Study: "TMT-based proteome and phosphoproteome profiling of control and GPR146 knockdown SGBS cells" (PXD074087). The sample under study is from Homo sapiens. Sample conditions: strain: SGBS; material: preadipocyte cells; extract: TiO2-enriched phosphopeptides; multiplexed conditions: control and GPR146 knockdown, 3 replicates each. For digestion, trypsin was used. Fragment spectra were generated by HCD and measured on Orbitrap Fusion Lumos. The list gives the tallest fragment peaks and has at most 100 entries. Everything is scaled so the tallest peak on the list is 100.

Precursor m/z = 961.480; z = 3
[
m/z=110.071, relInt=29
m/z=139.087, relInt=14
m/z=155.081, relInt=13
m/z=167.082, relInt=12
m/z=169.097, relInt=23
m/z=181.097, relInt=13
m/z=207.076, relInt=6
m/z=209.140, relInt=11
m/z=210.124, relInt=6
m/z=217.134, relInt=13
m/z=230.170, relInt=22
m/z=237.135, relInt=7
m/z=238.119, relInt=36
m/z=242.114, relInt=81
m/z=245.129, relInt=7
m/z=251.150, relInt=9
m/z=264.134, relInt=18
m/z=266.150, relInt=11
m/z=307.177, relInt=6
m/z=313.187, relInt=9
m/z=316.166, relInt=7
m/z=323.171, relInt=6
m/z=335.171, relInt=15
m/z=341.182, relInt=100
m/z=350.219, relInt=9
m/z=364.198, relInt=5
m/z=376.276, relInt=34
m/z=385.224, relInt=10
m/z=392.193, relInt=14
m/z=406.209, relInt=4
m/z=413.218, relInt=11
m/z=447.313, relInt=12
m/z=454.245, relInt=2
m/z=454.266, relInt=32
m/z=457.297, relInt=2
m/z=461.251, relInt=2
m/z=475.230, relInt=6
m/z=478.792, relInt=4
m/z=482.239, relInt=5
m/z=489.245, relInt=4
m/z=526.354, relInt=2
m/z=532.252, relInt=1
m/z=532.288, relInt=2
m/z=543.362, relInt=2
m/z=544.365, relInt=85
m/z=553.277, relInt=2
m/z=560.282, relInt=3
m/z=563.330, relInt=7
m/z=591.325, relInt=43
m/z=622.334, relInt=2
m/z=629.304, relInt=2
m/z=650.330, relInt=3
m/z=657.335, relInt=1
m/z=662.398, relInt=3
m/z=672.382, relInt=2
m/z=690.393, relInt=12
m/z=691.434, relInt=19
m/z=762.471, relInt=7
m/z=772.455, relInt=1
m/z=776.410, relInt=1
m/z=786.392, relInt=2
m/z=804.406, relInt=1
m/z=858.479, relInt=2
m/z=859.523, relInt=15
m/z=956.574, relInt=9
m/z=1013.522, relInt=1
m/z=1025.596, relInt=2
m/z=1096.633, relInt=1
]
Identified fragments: 341.182 b3; 544.365 y3; 242.114 b2; 591.325 b5; 376.276 y1; 454.266 b4; 110.071 Imm-H; 169.097 internal PA; 230.170 cleaved tag; 691.434 y4; 859.523 y6; 217.134 internal PF-CO; 155.081 internal PG; 447.313 y2; 690.393 b6; 266.150 internal PAP; 209.140 internal HV-CO; 413.218 internal PAPF; 385.224 b7-H2O++; 350.219 internal VLH; 956.574 y7; 251.150 internal LH; 313.187 a3; 245.129 internal PF; 237.135 internal HV; 563.330 a5; 762.471 y5; 316.166 internal APF; 323.171 b3-H2O; 478.792 y7++; 662.398 a6; 672.382 b6-H2O; 858.479 b8; 1025.596 y8-H3PO4; 526.354 y3-H2O; 1096.633 y9-H3PO4
Proposed peptide: (+42.01)-AQVLHVPAPFPGT(+79.97)PGPAS(+79.97)PPAFPAK(+229.16), probability 99%
Theoretical neutral mass: 2881.4172 Da
Intensity explained: 77%
Bonds covered: 13 of 24
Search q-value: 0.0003
Neutral mass: 2881.418 Da